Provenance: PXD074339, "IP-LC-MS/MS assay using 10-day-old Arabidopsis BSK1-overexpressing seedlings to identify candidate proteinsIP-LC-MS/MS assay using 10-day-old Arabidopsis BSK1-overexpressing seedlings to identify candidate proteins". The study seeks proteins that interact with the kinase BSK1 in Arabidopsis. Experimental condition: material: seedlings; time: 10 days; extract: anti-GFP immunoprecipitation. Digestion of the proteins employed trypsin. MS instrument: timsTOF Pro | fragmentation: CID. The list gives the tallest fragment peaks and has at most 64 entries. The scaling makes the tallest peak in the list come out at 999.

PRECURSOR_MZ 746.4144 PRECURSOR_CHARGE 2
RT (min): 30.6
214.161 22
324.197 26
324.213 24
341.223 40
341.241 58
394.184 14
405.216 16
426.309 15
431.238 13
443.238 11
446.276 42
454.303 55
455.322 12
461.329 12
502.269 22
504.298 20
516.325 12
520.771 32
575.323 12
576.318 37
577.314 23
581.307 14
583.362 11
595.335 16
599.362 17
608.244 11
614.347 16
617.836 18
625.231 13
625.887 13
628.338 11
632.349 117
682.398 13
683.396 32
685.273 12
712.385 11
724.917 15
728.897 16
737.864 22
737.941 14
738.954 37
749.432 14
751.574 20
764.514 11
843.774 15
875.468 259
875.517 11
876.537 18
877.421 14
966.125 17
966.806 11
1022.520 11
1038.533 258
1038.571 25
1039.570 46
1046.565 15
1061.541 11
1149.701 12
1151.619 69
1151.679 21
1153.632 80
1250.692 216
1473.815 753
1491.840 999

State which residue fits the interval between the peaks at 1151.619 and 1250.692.
The residue matching the gap of 99.073 is valine (V), residue mass 99.068.

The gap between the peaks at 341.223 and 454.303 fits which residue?
The distance between the peaks is 113.080, which fits the residue mass of leucine or isoleucine (L/I), 113.084.

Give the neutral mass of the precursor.
The calculation (m/z − 1.00728) × 2 returns 1490.814 Da.

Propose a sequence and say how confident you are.
#1 QIVLYKDGEGTLR, probability 99%

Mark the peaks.
* 446.28 = y4
* 575.32 = y5
* 632.35 = y6
* 875.47 = y8
* 1038.53 = y9
* 1151.62 = y10
* 576.32 = y10(2+)
* 1250.69 = y11
* 341.22 = b3
* 454.30 = b4
* 1046.57 = b9
* 324.20 = b3-17
* 599.36 = b5-18
* 426.31 = a4
* 1491.84 = p